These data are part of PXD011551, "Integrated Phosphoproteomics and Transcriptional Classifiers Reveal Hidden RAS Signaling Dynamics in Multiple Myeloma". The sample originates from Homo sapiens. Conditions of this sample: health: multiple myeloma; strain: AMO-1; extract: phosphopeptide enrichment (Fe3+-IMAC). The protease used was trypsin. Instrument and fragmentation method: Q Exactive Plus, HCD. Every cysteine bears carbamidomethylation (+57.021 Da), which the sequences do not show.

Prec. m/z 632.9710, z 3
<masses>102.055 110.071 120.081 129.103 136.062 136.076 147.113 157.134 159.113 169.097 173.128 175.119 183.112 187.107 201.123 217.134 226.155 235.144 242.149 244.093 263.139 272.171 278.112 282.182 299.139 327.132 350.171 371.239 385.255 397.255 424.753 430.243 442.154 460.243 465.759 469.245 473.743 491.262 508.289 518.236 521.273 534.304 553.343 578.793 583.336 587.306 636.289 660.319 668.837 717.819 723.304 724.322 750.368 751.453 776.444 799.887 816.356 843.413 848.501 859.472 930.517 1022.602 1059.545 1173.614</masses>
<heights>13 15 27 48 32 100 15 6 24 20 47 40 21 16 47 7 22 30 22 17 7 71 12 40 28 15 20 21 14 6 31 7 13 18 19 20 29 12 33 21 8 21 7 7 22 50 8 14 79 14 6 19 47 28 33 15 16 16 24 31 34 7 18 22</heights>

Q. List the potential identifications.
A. ISVYYNEAT[+79.9663]GGKYVPR [99%]

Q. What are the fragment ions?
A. 136.076 imm Y, 668.837 y12-H3PO4^2, 272.171 y2, 587.306 y11-H3PO4^2, 173.128 a2, 750.368 y13-H3PO4^2, 201.123 b2, 175.119 y1, 282.182 b3-H2O, 930.517 y9-H3PO4, 776.444 y7, 859.472 y8-H3PO4, 235.144 int VY-CO, 299.139 int YY-CO, 159.113 int SV-CO, 1173.614 y11-H3PO4, 183.112 b2-H2O, 534.304 y4, 371.239 y3, 350.171 int SVY, 169.097 int SV-H2O, 465.759 y9-H3PO4^2, 1059.545 y10-H3PO4, 244.093 int NE, 187.107 int SV, 843.413 y15-H3PO4^2, 327.132 int YY, 717.819 y12^2, 102.055 imm E, 278.112 int YN, 636.289 y11^2, 263.139 int VY, 430.243 y8-H3PO4^2

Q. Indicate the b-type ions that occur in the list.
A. b2.

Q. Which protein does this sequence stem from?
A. Tubulin beta chain (TUBB, P07437), residues 47 to 62.